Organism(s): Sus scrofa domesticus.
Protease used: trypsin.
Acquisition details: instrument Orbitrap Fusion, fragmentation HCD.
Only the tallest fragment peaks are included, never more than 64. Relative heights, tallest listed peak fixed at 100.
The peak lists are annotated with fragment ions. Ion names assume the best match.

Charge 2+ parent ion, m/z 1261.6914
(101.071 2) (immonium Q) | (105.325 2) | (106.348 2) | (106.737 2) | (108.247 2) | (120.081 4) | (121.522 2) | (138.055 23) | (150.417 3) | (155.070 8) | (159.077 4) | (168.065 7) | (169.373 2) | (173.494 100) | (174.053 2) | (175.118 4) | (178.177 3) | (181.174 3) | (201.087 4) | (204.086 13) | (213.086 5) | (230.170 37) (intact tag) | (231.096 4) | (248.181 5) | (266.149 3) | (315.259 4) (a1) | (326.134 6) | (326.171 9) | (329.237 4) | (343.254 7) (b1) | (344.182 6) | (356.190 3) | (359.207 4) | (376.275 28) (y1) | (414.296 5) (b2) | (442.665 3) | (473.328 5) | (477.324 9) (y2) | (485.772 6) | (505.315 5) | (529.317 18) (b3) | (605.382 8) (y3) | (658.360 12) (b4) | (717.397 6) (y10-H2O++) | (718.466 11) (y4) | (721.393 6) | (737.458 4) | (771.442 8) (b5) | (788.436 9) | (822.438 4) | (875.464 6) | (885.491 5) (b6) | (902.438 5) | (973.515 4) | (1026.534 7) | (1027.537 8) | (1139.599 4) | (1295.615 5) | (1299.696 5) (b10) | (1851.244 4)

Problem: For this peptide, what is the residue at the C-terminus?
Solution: The residue is lysine (K).

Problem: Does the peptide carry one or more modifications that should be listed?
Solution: Yes; a TMT 6/10/11-plex tag on the N-terminus and a TMT 6/10/11-plex tag on K18.

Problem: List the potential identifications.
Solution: {"(+229.16)-LADEINSVIDYVQDIQTK(+229.16)": "99%"}

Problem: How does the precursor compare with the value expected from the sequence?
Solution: The m/z calculates to 1261.6913, so the error is 0.0 ppm.

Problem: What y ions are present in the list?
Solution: y1, y2, y3 and y4.

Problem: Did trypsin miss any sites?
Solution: No site was missed.

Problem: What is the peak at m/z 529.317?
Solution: Ion b3 is the peak at m/z 529.317: the first 3 residues (LAD), charge 1+.